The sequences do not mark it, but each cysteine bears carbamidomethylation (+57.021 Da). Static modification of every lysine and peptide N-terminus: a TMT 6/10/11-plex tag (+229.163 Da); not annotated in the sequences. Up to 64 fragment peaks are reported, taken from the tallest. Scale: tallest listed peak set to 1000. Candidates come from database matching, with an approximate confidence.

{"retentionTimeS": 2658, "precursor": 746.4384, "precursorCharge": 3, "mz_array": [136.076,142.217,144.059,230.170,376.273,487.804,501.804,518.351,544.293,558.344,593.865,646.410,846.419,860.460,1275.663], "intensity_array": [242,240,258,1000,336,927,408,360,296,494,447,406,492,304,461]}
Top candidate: KAESQLAYELQAAK
Confidence: 90%
Mods: only the fixed ones
Elemental formula: C92[13C]12H172N21[15N]3O29
Theoretical neutral mass: 2236.3036 Da
Error: -4.6 ppm
Matched intensity: 55%
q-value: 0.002
Stretches of unproven order: K1-Q5, Y8-L10
Peaks accounted for: 136.08 immonium Y; 230.17 tag ion; 376.27 y1; 501.80 b5++; 518.35 y3; 558.34 b6++; 593.87 b7++; 646.41 y4

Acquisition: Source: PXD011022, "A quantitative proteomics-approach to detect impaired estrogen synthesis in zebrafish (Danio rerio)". The material is from Danio rerio. Recorded for this sample: material: testis; time: 21 days exposure. Proteolysis: trypsin. Instrument of acquisition: Q Exactive.